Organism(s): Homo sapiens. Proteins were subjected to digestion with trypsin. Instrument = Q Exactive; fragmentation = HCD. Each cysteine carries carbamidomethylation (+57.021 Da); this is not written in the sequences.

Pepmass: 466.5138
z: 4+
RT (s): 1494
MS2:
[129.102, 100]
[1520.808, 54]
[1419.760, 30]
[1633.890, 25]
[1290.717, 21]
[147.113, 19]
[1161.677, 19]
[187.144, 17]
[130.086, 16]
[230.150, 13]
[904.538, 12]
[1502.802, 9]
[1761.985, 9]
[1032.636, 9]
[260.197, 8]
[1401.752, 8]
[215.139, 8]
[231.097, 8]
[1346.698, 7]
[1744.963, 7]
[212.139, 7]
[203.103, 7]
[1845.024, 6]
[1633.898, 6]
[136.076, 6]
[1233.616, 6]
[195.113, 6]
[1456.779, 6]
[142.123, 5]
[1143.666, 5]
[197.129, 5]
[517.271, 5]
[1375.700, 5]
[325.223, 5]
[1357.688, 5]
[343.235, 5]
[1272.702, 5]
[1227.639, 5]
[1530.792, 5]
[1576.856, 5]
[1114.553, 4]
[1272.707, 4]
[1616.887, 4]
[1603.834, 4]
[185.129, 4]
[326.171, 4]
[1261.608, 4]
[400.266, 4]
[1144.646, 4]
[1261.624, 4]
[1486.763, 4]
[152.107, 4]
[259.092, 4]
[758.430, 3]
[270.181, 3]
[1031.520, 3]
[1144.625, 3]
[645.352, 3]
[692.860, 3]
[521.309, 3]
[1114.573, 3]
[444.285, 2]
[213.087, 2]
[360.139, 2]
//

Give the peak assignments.
147.11 (y1 +K) | 260.20 (y2 +L) | 521.31 (y4 +NF) | 904.54 (y7 +NRL) | 1032.64 (y8 +K) | 1161.68 (y9 +E) | 1290.72 (y10 +E) | 1419.76 (y11 +E) | 1520.81 (y12 +T) | 1633.89 (y13 +L) | 1761.99 (y14 +K) | 230.15 (b2 +TK) | 343.24 (b3 +L) | 444.29 (b4 +T) | 1456.78 (b12) | 1603.83 (b13 +F) | 129.10 (y1-H2O) | 130.09 (y1-NH3) | 1143.67 (y9-H2O) | 1144.65 (y9-NH3) | 1272.71 (y10-H2O) | 1401.75 (y11-H2O) | 1502.80 (y12-H2O) | 1744.96 (y14-NH3) | 212.14 (b2-H2O) | 325.22 (b3-H2O) | 187.14 (internal LT-CO) | 197.13 (internal LT-H2O) | 203.10 (internal TE-CO) | 213.09 (internal TE-H2O) | 215.14 (internal LT) | 231.10 (internal TE) | 259.09 (internal EE) | 360.14 (internal TEE)

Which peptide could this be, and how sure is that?
TKLTEEEKNRLNFLK
Estimated confidence: secure